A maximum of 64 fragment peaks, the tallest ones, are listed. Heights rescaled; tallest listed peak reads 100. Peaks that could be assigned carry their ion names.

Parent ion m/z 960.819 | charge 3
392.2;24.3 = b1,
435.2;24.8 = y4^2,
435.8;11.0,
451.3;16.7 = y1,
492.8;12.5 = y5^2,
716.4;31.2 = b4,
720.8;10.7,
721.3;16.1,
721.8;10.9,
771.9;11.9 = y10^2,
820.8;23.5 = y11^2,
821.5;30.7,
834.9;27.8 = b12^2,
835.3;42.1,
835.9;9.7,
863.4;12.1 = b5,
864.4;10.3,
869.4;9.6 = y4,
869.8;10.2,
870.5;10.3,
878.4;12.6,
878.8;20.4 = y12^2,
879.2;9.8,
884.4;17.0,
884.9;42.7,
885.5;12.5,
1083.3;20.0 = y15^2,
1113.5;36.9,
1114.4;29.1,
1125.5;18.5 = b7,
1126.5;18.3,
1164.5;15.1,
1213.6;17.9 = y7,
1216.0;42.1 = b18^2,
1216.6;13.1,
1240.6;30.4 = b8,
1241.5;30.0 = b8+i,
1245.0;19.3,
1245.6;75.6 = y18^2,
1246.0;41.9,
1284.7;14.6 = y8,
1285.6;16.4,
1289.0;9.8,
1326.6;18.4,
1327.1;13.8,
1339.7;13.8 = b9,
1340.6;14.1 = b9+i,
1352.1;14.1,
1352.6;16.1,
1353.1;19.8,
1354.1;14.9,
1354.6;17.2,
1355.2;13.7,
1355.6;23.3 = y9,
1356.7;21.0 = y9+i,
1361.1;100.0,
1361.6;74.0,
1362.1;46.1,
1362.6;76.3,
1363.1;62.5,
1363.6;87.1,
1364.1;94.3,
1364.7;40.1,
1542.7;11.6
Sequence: [TMTpro]-SPNIFFDDVWAANDDFRDK[TMTpro]
Estimated confidence: very high
Mods: a TMTpro tag on the N-terminus and a TMTpro tag on K19; Calculated monoisotopic mass: 2879.4376 Da; Explained intensity: 31%; From protein: Aldehyde dehydrogenase (KY5_0560, A0A291Q245); Species: Streptomyces formicae; Order not shown by the fragments: P2-I4, F6-D7, N13-D14, F16-D18

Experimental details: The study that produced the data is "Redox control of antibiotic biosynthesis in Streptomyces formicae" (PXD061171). Sample source (organism): Streptomyces formicae. Conditions of this sample: material: whole-cell biomass; medium: SFM agar; time: 5 days growth. Peptides were generated by digestion with trypsin. Instrument: Orbitrap Eclipse; fragmentation: CID. Expect fragment mass errors of up to 0.5 m/z.